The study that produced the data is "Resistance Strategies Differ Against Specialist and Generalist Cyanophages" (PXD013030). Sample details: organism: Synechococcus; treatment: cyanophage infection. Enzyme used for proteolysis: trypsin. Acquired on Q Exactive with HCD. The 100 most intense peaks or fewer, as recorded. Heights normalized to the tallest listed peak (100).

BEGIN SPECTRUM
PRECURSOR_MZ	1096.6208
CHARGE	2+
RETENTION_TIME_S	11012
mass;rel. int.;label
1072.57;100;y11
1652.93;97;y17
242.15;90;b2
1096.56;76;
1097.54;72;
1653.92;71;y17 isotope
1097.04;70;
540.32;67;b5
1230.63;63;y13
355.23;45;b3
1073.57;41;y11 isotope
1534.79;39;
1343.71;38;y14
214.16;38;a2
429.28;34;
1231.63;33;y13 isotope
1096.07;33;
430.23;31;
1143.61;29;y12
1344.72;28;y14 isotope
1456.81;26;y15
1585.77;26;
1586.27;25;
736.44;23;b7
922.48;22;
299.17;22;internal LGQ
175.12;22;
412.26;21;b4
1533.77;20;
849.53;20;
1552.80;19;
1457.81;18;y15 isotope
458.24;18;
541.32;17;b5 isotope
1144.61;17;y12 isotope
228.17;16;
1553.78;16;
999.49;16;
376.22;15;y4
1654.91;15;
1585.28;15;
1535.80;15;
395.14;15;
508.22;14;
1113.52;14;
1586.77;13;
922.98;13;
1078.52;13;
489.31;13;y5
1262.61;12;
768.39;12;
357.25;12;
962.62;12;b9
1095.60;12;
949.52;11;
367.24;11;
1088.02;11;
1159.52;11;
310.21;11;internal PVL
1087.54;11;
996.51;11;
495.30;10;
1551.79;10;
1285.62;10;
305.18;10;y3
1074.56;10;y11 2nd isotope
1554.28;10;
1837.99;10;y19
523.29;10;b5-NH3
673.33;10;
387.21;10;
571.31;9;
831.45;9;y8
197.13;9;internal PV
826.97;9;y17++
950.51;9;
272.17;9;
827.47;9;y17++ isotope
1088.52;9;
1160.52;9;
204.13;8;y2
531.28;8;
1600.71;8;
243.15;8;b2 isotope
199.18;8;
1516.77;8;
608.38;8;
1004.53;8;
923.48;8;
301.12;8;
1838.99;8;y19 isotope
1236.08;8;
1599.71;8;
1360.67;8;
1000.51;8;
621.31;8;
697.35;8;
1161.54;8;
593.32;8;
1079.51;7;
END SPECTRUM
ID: [+57.0215]-LALGQPVLLSAPGSENVIATGK
Estimated confidence: 75%
Also possible: something unlisted 25%
Neutral mass: 2191.227 Da